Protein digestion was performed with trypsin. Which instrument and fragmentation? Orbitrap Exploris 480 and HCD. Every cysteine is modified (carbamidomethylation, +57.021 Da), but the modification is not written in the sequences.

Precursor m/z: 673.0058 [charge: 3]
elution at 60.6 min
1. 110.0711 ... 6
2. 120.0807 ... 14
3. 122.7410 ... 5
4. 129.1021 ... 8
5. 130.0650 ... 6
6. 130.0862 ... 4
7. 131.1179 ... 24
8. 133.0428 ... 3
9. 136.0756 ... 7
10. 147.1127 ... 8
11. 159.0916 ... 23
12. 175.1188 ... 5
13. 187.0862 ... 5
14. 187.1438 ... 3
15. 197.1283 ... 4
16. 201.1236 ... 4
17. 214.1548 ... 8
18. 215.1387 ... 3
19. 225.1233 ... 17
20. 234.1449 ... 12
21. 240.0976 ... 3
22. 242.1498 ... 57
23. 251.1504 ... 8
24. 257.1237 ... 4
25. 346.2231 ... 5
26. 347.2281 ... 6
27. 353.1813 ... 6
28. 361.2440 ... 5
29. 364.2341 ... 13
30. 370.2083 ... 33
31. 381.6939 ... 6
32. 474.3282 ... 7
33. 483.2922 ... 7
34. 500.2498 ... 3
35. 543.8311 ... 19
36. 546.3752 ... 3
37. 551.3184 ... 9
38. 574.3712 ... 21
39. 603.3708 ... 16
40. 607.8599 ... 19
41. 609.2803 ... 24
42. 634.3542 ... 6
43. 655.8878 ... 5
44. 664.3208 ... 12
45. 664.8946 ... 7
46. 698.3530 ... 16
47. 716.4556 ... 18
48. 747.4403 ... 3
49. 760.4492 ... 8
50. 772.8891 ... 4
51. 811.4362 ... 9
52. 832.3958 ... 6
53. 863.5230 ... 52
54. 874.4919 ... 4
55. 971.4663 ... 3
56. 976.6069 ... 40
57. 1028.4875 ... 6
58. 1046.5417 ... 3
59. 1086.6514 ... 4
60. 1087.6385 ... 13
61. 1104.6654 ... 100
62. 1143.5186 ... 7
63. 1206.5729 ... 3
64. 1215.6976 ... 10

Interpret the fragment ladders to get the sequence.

A neutral mass of 2015.996 Da follows from the precursor at m/z 673.0058 with charge 3+.

In the y series, reading runs from the C-terminus and begins at water plus a proton (19.018):
y1 147.1127: +128.0949 = K
y2 234.1449: +87.0322 = S
y3 347.2281: +113.0832 = L/I
y5 551.3184: +204.0903 = possibly F + G
y6 698.3530: +147.0346 = M(+15.99)
y7 811.4362: +113.0832 = L/I
y8 971.4663: +160.0301 = C(+57.02)
y9 1028.4875: +57.0212 = G
y10 1143.5186: +115.0311 = D
The gap from the last y ion to the whole peptide (MH+) is 873.48, which corresponds to unidentified residues

The b ions, taken from the N-terminus, build up from a proton (1.007):
b2 251.1504: +250.1431 = possibly H + L/I
b3 364.2341: +113.0837 = L/I
b5 574.3712: +210.1371 = possibly L/I + P
b6 760.4492: +186.0780 = W
b7 874.4919: +114.0427 = N
b9 1046.5417: +172.0498 = possibly D + G
b10 1206.5729: +160.0312 = C(+57.02)

Result: <gap 250.1431>L<gap 210.1371>WNDGCLM[Oxidation]<gap 204.0903>LSK, incomplete where a mass is shown. L stands for leucine or isoleucine, which have the same mass.

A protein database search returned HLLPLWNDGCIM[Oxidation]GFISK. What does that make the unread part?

Gap 250.1431 -> HL (250.143)
Gap 210.1371 -> PL (210.137)
Gap 204.0903 -> GF (204.090)
Peptide mass: 2015.996 Da (calculated).

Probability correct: 99%
Marked peaks: 147.1127 is y1, 234.1449 is y2, 347.2281 is y3, 551.3184 is y5, 698.3530 is y6, 811.4362 is y7, 971.4663 is y8, 1028.4875 is y9, 1143.5186 is y10, 251.1504 is b2, 364.2341 is b3, 574.3712 is b5, 760.4492 is b6, 874.4919 is b7, 1046.5417 is b9, 1206.5729 is b10, 129.1021 is y1-H2O, 130.0862 is y1-NH3, 634.3542 is y6-CH4SO, 747.4403 is y7-CH4SO, 346.2231 is b3-H2O, 546.3752 is a5, 110.0711 is Imm-H, 120.0807 is Imm-F, 133.0428 is Imm-C(cam), 159.0916 is Imm-W
Likely co-fragmented peptide: LQQIFIELTLK/2 at m/z 673.41, with 242.1498 is b2, 361.2440 is y3, 370.2083 is b3, 474.3282 is y4, 483.2922 is b4, 603.3708 is y5, 716.4556 is y6, 863.5230 is y7, 976.6069 is y8, 1104.6654 is y9